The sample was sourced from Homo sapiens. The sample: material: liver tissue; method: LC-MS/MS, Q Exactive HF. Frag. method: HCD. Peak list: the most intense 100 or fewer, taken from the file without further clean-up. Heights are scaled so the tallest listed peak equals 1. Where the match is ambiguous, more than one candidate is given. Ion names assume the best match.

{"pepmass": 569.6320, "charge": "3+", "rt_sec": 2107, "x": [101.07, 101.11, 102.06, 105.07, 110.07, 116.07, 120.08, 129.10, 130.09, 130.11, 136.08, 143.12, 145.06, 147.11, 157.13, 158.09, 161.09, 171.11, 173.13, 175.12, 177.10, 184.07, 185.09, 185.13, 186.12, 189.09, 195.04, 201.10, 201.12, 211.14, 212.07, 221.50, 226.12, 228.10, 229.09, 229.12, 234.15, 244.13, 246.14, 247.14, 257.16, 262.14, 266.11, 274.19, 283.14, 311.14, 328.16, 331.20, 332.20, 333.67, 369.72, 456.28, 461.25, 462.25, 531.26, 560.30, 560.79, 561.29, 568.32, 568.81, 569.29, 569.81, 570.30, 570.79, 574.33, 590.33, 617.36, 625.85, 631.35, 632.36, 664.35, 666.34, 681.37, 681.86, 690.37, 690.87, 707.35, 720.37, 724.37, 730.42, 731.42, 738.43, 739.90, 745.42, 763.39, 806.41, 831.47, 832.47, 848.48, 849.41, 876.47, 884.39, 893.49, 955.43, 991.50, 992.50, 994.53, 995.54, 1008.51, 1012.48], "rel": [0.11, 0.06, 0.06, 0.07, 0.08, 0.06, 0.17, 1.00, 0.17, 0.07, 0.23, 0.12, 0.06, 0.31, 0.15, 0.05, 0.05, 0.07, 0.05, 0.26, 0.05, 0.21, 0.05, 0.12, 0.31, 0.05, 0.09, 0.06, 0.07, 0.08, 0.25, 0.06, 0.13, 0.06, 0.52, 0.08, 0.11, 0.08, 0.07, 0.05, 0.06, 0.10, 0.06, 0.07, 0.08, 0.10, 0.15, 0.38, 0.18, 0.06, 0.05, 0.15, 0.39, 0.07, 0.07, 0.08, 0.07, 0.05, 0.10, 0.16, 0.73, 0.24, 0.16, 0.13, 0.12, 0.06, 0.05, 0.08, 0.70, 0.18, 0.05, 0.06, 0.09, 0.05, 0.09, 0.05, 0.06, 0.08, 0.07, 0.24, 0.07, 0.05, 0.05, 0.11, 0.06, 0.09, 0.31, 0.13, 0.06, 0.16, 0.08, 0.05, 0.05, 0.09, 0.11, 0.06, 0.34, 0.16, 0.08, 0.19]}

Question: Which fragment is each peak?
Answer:
mz,ion
175.12,y1 +R
461.25,y4 +GQT
574.33,y5 +L
631.35,y6 +G
730.42,y7 +V
831.47,y8 +T
994.53,y9 +Y
590.33,y11^2 +GK
625.85,y12^2 +A
690.37,y13^2 +E
739.90,y14^2 +V
229.09,b2 +NN
328.16,b3 +V
158.09,y1-NH3
681.37,y13-H2O^2
212.07,b2-NH3
311.14,b3-NH3
201.10,a2
257.16,int AGK
101.07,immonium Q
101.11,immonium K
102.06,immonium E
136.08,immonium Y
462.25,y4 13C
632.36,y6 13C
681.86,y13-H2O^2 13C
690.87,y13^2 13C
832.47,y8 13C
995.54,y9 13C

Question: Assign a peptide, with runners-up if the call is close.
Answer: NNVEAGKYTVGLGQTR [99%]

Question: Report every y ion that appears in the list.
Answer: y1, y4, y5, y6, y7, y8, y9, y11, y12, y13 and y14.